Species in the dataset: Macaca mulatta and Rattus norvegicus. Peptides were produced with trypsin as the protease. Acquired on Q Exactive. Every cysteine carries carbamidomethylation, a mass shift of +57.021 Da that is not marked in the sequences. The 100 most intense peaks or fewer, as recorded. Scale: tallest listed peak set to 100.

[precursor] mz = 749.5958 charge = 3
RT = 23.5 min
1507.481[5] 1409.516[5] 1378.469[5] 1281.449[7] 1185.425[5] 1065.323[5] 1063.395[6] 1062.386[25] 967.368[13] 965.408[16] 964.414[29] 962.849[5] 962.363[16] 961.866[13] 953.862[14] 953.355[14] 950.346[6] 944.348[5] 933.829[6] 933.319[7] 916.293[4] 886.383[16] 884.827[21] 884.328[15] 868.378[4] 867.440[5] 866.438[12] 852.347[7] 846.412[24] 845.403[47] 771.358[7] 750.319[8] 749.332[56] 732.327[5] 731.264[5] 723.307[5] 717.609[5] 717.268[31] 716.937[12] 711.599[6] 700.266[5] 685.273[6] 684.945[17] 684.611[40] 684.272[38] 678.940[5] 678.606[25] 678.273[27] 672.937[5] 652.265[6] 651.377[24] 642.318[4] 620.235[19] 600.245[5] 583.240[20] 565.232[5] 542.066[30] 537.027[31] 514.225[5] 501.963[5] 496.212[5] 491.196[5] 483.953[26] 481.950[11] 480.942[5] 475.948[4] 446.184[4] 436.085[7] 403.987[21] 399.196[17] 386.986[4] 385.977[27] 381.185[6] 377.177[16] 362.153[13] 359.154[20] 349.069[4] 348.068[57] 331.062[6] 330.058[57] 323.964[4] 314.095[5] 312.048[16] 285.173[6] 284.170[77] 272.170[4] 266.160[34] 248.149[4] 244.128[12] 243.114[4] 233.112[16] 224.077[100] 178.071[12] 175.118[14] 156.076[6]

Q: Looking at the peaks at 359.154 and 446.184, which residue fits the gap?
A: A gap of 87.030 fits serine (S), residue mass 87.032.

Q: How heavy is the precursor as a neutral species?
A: It is 2245.766 Da, since (m/z − 1.00728) × 3 gives that value.

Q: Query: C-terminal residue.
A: Lysine, written K.

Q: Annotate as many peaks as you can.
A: 284.170 -> y2 +HK | 399.196 -> y3 +D | 514.225 -> y4 +D | 642.318 -> y5 +K | 771.358 -> y6 +E | 886.383 -> y7 +D | 244.128 -> b2 +KD | 359.154 -> b3 +D | 446.184 -> b4 +S | 583.240 -> b5 +H | 266.160 -> y2-H2O | 381.185 -> y3-H2O | 496.212 -> y4-H2O | 377.177 -> y6-H2O^2 | 868.378 -> y7-H2O | 600.245 -> y10-H3PO4^2 | 565.232 -> b5-H2O | 652.265 -> b6-H3PO4 | 723.307 -> b7-H3PO4 | 362.153 -> b7-H3PO4^2 | 852.347 -> b8-H3PO4 | 967.368 -> b9-H3PO4 | 1507.481 -> b13-H3PO4 | 933.319 -> b16-H3PO4^2 | 716.937 -> precursor-H3PO4^3 | 285.173 -> y2 isotope | 717.268 -> precursor-H3PO4^3 isotope | 717.609 -> precursor-H3PO4^3 2nd isotope | 933.829 -> b16-H3PO4^2 isotope

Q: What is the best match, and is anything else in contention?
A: KDDSHS[Phospho]AEDS[Phospho]EDEKDDHK
Posterior probability: 0.98